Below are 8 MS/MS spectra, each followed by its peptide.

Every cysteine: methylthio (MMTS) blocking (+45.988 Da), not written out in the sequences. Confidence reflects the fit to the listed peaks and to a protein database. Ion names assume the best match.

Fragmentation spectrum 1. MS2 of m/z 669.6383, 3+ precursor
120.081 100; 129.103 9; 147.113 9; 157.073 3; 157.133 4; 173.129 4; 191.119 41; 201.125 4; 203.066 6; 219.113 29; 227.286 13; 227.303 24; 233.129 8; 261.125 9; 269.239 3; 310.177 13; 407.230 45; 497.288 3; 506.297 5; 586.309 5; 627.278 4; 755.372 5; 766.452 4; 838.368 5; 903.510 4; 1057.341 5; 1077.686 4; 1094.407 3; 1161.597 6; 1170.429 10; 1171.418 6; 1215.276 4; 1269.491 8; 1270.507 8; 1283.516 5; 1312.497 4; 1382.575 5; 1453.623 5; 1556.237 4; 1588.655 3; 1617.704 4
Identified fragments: 147.11 -> y(1)+, 310.18 -> y(2)+, 407.23 -> y(3)+, 506.30 -> y(4)+, 766.45 -> y(6)+, 903.51 -> y(7)+, 1161.60 -> y(9)+, 838.37 -> y(13)++, 219.11 -> b(2)+, 129.10 -> y(1)-H2O+, 191.12 -> a(2)+, 173.13 -> int(LS-CO), 201.13 -> int(LS), 203.07 -> int(SD), 233.13 -> int(PY-CO), 261.13 -> int(PY), 497.29 -> int(HFLV), 120.08 -> immonium F
Shortlist: {"FALSDCYEEHFLVPYK": "confident"}

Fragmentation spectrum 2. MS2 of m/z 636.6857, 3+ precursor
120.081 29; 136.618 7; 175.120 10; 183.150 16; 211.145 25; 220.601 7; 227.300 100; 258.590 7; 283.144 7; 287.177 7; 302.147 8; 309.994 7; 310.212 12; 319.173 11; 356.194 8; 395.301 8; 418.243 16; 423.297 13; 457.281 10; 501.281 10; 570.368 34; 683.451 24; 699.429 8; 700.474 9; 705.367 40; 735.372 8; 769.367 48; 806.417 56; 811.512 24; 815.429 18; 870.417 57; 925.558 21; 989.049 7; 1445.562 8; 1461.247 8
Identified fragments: 175.12 -> y(1)+, 319.17 -> y(3)+, 418.24 -> y(4)+, 283.14 -> y(5)++, 769.37 -> y(7)+, 870.42 -> y(8)+, 211.15 -> b(2)+, 423.30 -> b(4)+, 570.37 -> b(5)+, 683.45 -> b(6)+, 811.51 -> b(7)+, 925.56 -> b(8)+, 302.15 -> y(3)-NH3+, 501.28 -> y(5)-CH4SO+, 705.37 -> y(7)-CH4SO+, 806.42 -> y(8)-CH4SO+, 183.15 -> a(2)+, 395.30 -> a(4)+, 310.21 -> int(PLV), 356.19 -> int(LQN), 457.28 -> int(PLVF), 120.08 -> immonium F
Shortlist: {"IPLVFLQNITGFM(ox)VGSR": "confident"}

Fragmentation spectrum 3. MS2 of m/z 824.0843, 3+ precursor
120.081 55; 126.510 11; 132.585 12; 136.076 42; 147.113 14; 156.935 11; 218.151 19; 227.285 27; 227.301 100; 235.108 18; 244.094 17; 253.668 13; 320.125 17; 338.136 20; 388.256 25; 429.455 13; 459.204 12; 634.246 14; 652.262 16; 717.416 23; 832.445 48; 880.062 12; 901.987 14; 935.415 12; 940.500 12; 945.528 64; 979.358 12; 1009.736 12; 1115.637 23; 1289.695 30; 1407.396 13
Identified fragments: 147.11 -> y(1)+, 218.15 -> y(2)+, 388.26 -> y(4)+, 717.42 -> y(7)+, 832.45 -> y(8)+, 945.53 -> y(9)+, 1115.64 -> y(11)+, 1289.70 -> y(13)+, 338.14 -> b(3)+, 652.26 -> b(6)+, 935.42 -> b(9)+, 320.13 -> b(3)-H2O+, 634.25 -> b(6)-H2O+, 235.11 -> int(YA), 244.09 -> int(DQ), 120.08 -> immonium F, 136.08 -> immonium Y
Shortlist: {"SSYADQPVSFVSSGIIDSEIAVAK": "fairly confident"}

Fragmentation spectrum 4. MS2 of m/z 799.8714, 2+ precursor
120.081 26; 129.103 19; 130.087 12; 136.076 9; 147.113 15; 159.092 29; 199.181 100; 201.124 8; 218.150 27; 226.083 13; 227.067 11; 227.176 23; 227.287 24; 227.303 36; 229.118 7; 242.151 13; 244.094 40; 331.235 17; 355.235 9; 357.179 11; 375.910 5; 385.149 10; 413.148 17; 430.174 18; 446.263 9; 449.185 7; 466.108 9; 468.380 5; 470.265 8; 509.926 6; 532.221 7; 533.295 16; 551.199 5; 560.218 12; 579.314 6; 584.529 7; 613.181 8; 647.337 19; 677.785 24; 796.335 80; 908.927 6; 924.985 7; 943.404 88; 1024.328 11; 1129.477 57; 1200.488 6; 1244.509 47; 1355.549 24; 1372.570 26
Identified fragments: 147.11 -> y(1)+, 218.15 -> y(2)+, 331.24 -> y(3)+, 446.26 -> y(4)+, 533.30 -> y(5)+, 647.34 -> y(6)+, 796.34 -> y(7)+, 943.40 -> y(8)+, 1129.48 -> y(9)+, 1244.51 -> y(10)+, 1372.57 -> y(11)+, 227.18 -> b(2)+, 355.24 -> b(3)+, 470.27 -> b(4)+, 129.10 -> y(1)-H2O+, 130.09 -> y(1)-NH3+, 201.12 -> y(2)-NH3+, 1355.55 -> y(11)-NH3+, 677.79 -> y(11)-H2O++, 199.18 -> a(2)+, 229.12 -> int(DI), 242.15 -> int(IQ), 244.09 -> int(QD), 357.18 -> int(IQD), 430.17 -> int(QDW), 449.19 -> int(DWF), 466.11 -> int(CNSD), 120.08 -> immonium F, 159.09 -> immonium W
Shortlist: {"LIQDWFCNSDIAK": "confident"}

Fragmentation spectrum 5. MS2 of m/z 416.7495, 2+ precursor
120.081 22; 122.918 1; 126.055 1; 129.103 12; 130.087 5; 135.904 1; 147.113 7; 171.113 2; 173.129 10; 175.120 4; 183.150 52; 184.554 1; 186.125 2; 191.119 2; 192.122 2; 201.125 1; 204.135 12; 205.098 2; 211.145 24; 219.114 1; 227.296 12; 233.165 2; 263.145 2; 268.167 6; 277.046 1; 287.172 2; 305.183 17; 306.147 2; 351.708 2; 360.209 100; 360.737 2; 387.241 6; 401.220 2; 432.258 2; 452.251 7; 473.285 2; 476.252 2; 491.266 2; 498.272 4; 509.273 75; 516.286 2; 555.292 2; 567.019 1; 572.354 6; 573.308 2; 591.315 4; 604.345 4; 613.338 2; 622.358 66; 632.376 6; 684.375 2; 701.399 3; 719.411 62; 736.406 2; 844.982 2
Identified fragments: 147.11 -> y(1)+, 204.14 -> y(2)+, 305.18 -> y(3)+, 452.25 -> y(4)+, 509.27 -> y(5)+, 622.36 -> y(6)+, 719.41 -> y(7)+, 360.21 -> y(7)++, 211.15 -> b(2)+, 129.10 -> y(1)-H2O+, 130.09 -> y(1)-NH3+, 186.13 -> y(2)-H2O+, 287.17 -> y(3)-H2O+, 491.27 -> y(5)-H2O+, 604.35 -> y(6)-H2O+, 701.40 -> y(7)-H2O+, 183.15 -> a(2)+, 171.11 -> int(LG), 205.10 -> int(GF), 268.17 -> int(PLG), 306.15 -> int(GFT), 516.29 -> int(PLGFT), 573.31 -> int(PLGFTG), 120.08 -> immonium F
Shortlist: {"IPLGFTGK": "confident"}

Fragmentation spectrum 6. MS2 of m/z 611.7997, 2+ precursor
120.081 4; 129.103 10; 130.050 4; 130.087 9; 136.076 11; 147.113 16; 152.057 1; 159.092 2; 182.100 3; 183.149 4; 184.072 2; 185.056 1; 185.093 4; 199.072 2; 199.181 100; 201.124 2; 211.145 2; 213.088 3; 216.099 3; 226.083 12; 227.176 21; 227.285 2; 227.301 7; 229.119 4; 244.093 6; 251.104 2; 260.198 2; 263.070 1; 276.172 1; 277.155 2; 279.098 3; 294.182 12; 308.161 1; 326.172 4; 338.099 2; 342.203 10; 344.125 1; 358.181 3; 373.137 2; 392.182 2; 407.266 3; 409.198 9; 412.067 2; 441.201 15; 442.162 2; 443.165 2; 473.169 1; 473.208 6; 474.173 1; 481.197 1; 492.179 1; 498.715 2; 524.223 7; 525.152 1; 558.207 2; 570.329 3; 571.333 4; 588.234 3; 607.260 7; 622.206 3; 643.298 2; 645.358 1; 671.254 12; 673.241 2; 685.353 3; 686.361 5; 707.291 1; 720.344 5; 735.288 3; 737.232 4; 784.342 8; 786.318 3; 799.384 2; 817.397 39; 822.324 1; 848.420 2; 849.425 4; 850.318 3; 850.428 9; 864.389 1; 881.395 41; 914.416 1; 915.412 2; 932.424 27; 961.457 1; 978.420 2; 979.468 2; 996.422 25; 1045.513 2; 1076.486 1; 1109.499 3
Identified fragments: 147.11 -> y(1)+, 260.20 -> y(2)+, 409.20 -> y(3)+, 524.22 -> y(4)+, 671.25 -> y(5)+, 784.34 -> y(6)+, 881.40 -> y(7)+, 441.20 -> y(7)++, 996.42 -> y(8)+, 498.72 -> y(8)++, 1109.50 -> y(9)+, 227.18 -> b(2)+, 342.20 -> b(3)+, 1076.49 -> b(9)+, 129.10 -> y(1)-H2O+, 130.09 -> y(1)-NH3+, 607.26 -> y(5)-CH4SO+, 720.34 -> y(6)-CH4SO+, 817.40 -> y(7)-CH4SO+, 932.42 -> y(8)-CH4SO+, 978.42 -> y(8)-H2O+, 1045.51 -> y(9)-CH4SO+, 199.18 -> a(2)+, 183.15 -> int(PL-CO), 185.09 -> int(DP-CO), 201.12 -> int(ID-CO), 211.15 -> int(PL), 213.09 -> int(DP), 229.12 -> int(ID), 263.07 -> int(M(ox)D), 326.17 -> int(IDP), 358.18 -> int(PLM(ox)), 412.07 -> int(M(ox)DC), 473.21 -> int(DPLM(ox)), 525.15 -> int(LM(ox)DC), 622.21 -> int(PLM(ox)DC), 735.29 -> int(PLM(ox)DCL)
Shortlist: {"LIDPLM(ox)DCLK": "confident"}

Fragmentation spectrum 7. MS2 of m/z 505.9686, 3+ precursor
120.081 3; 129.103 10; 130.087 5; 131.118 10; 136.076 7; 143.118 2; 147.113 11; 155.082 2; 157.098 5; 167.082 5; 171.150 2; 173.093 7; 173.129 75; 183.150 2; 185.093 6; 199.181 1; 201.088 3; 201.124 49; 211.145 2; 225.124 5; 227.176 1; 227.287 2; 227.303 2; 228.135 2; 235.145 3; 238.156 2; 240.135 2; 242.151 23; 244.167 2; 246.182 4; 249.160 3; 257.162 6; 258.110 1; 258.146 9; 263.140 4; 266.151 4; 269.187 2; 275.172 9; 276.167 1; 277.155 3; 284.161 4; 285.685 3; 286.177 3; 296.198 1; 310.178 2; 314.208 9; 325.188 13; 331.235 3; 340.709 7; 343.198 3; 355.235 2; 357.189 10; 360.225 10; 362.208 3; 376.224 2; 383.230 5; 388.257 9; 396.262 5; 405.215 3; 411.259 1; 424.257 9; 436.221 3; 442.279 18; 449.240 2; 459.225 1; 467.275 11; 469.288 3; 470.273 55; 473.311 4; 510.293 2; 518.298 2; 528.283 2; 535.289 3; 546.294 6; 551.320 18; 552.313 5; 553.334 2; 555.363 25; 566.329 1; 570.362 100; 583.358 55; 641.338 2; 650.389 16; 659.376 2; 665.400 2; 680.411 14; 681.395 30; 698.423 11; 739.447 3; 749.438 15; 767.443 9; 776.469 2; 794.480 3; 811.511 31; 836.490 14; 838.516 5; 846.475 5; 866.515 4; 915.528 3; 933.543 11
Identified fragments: 147.11 -> y(1)+, 275.17 -> y(2)+, 388.26 -> y(3)+, 551.32 -> y(4)+, 276.17 -> y(4)++, 650.39 -> y(5)+, 836.49 -> y(7)+, 933.54 -> y(8)+, 467.28 -> y(8)++, 357.19 -> b(3)+, 470.27 -> b(4)+, 583.36 -> b(5)+, 680.41 -> b(6)+, 340.71 -> b(6)++, 767.44 -> b(7)+, 866.52 -> b(8)+, 129.10 -> y(1)-H2O+, 130.09 -> y(1)-NH3+, 257.16 -> y(2)-H2O+, 258.15 -> y(2)-NH3+, 915.53 -> y(8)-H2O+, 566.33 -> b(5)-NH3+, 749.44 -> b(7)-H2O+, 442.28 -> a(4)+, 555.36 -> a(5)+, 739.45 -> a(7)+, 838.52 -> a(8)+, 266.15 -> int(PSV-H2O), 284.16 -> int(PSV), 286.18 -> int(SVV), 362.21 -> int(VVY), 376.22 -> int(VYI), 383.23 -> int(PSVV), 405.22 -> int(YIQ), 411.26 -> int(ILPS), 449.24 -> int(SVVY), 546.29 -> int(PSVVY), 659.38 -> int(PSVVYI), 136.08 -> immonium Y
Shortlist: {"REAILPSVVYIQK": "confident"}

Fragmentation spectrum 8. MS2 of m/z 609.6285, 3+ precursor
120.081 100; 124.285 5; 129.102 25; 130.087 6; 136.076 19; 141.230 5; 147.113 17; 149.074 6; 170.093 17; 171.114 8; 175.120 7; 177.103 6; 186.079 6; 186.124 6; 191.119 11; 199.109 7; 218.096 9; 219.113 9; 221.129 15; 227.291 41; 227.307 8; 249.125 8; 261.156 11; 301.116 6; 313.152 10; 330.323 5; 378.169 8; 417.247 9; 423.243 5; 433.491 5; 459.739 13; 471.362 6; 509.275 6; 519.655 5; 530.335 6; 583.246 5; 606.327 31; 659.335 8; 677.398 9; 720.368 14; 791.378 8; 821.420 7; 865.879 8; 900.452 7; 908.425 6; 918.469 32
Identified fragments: 147.11 -> y(1)+, 509.28 -> y(4)+, 606.33 -> y(5)+, 720.37 -> y(6)+, 821.42 -> y(7)+, 918.47 -> y(8)+, 459.74 -> y(8)++, 219.11 -> b(2)+, 129.10 -> y(1)-H2O+, 130.09 -> y(1)-NH3+, 900.45 -> y(8)-H2O+, 191.12 -> a(2)+, 171.11 -> int(PT-CO), 199.11 -> int(PT), 301.12 -> int(ADN), 313.15 -> int(PTN), 120.08 -> immonium F
Shortlist: {"FAADNVSGFPTNPSQFK": "fairly confident"}

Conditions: Taxonomy: Arabidopsis thaliana. Seedlings in ½ MS or nitrogen-free ½ MS overnight, 50 µM biotin 1 h; streptavidin pull-down, on-bead trypsin digestion; nanoLC C18 120 min gradient, Orbitrap Exploris 480 DDA with FAIMS (CV −45/−60/−75 V). Recorded for this sample: strain: Col-0; material: seedlings, 7-day-old; extract: streptavidin pull-down of biotinylated proteins, on-bead trypsin digest. Protease: trypsin. The peptide ions were fragmented by HCD; the mass spectrometer was Orbitrap Exploris 480.